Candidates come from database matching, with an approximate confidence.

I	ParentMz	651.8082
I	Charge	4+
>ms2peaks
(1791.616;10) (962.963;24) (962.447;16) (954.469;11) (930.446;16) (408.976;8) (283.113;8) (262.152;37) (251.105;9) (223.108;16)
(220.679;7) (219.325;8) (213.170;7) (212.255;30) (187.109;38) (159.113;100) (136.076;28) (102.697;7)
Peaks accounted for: y2 +SR 262.152, y16 2+ 962.447, b2 +SV 187.109, y16-CH4SO 2+ 930.446, b17-H2O 2+ 962.963, a2 159.113, int(SY-CO) 223.108, int(SY) 251.105, imm Y 136.076
Proposed sequence: SVMSYIDAINLAM[Oxidation]KEEMERDSR [very low, 35%]; alternatively SVMSYIDAINLAMKEEM[Oxidation]ERDSR [very low, 25%]
Measured neutral mass: 2603.204 Da

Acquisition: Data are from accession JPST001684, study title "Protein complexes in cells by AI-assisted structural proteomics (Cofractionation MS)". organism=Bacillus subtilis subsp. subtilis str. 168. Sample details: strain: 168. Peptides were generated by digestion with trypsin. Spectra were acquired on Q Exactive.